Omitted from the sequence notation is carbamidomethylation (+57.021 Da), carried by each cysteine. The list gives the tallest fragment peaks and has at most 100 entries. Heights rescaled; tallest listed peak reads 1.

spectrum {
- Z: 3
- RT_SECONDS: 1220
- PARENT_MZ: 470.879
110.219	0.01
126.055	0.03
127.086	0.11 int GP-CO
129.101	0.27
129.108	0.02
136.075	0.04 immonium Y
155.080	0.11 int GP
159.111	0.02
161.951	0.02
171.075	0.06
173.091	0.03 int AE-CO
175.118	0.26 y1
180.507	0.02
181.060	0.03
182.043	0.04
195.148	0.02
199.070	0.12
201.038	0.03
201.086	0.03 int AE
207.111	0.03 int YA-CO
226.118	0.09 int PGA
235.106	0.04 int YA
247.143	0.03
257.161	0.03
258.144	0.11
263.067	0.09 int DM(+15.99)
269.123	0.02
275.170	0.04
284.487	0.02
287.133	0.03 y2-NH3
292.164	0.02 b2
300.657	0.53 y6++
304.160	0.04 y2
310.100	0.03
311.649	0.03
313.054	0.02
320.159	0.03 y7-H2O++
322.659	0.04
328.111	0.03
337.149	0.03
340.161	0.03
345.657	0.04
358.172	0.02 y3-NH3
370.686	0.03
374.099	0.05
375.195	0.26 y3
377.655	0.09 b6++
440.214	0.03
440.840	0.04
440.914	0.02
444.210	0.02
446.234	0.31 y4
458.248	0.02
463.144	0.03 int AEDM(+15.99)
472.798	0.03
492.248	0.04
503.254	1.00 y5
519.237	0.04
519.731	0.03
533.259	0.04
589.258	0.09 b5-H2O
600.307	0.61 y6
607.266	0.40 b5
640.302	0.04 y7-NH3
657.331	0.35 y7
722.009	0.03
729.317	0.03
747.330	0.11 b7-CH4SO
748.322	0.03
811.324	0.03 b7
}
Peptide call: KYAEDM(+15.99)GPGAAER, probability 99%
Modifications: oxidation on M6; Chemical formula: C58H91N17O22S; Bonds covered: 9 of 12; Stretches of unproven order: K1-Y2, A3-D5

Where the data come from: The sample analysed here came from Homo sapiens. Which fragmentation method? HCD.